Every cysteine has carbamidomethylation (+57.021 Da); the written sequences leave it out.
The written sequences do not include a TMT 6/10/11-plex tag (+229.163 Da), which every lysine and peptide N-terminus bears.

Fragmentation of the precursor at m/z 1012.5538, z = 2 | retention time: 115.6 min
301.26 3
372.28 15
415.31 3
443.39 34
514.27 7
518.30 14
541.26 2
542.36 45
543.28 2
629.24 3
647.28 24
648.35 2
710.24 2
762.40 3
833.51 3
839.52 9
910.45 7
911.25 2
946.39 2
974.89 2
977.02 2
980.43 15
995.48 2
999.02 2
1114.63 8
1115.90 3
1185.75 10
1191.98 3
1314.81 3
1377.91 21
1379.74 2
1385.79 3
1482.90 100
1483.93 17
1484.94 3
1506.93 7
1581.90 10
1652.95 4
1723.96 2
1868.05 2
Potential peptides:
#1 AAAVPAEAPALADEPVFR | near certain, 99%
PTMs: only the fixed ones | Theoretical neutral mass: 2023.0941 Da | Explained intensity: 91% | From protein: MAP/microtubule affinity-regulating kinase 3 (PAPYR_3677, A0ABQ8UQG4) | Position in protein: 283-300 | Measured neutral mass: 2023.093 Da
Peak labels: 518.30 = y4, 647.28 = y5, 762.40 = y6, 833.51 = y7, 946.39 = y8, 1114.63 = y10, 1185.75 = y11, 1314.81 = y12, 1385.79 = y13, 1482.90 = y14, 1581.90 = y15, 1652.95 = y16, 1723.96 = y17, 301.26 = b1, 372.28 = b2, 443.39 = b3, 542.36 = b4, 839.52 = b7, 910.45 = b8, 1191.98 = b11, 1377.91 = b13, 1506.93 = b14, 629.24 = y5-H2O, 415.31 = a3, 514.27 = a4, 543.28 = b4 isotope, 648.35 = y5 isotope, 911.25 = b8 isotope, 1483.93 = y14 isotope

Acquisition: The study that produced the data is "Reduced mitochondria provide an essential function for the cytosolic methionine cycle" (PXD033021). The biological source of the sample is Paratrimastix pyriformis. Recorded for this sample: material: cells; tmt channels: differential centrifugation subcellular fractions (LOPIT). The protease used was trypsin. MS instrument: Orbitrap Fusion | fragmentation: CID. The fragment scans are low resolution (about ±0.5 m/z).